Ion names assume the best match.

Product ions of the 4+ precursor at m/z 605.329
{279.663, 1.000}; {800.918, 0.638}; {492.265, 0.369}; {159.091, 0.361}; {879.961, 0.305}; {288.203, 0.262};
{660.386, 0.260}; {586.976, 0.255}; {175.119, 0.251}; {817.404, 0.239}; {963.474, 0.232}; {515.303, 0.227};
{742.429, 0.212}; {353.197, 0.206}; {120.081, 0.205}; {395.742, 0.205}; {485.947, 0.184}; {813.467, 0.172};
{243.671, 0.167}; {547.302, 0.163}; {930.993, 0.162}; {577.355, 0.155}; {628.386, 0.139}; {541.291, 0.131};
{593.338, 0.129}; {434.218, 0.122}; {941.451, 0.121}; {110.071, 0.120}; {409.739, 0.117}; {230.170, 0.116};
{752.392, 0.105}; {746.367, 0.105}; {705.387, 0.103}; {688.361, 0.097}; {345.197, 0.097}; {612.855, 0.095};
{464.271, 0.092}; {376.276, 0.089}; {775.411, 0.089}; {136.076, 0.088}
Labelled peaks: 120.081 is imm. F, 175.119 is y1, 230.170 is whole tag, 279.663 is b3^2+, 353.197 is b4^2+, 409.739 is b5^2+, 434.218 is y3, 485.947 is b11^3+, 541.291 is b3-NH3, 547.302 is y4, 586.976 is b14^3+, 612.855 is b9-NH3^2+, 660.386 is y5, 688.361 is b4-NH3, 705.387 is b4, 752.392 is y13^2+, 775.411 is y6, 800.918 is y14^2+, 879.961 is b14^2+, 930.993 is y16^2+, 963.474 is y8
Interpretation: [TMT6plex]-RGDFIPGLRVDGMDILC[Carbamidomethyl]VR
Match probability: 0.99
Formula: C102[13C]4H177N30[15N]O29S2
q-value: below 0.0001
Source protein: Pyruvate dehydrogenase E1 component subunit alpha, somatic form, mitochondrial (Pdha1, P35486)
Residues: 245-263
Precursor neutral mass: 2417.287 Da
Residues the ladder does not order: R1-D3, G7-D11, G12-M13, C17-V18

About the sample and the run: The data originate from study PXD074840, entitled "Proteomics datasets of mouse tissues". Organism(s): Mus musculus. Experimental condition: strain: C57BL/6N; sex: male and female mixed in TMT set. The enzyme used for digestion was trypsin. MS/MS on Orbitrap Exploris 240, fragmentation by HCD.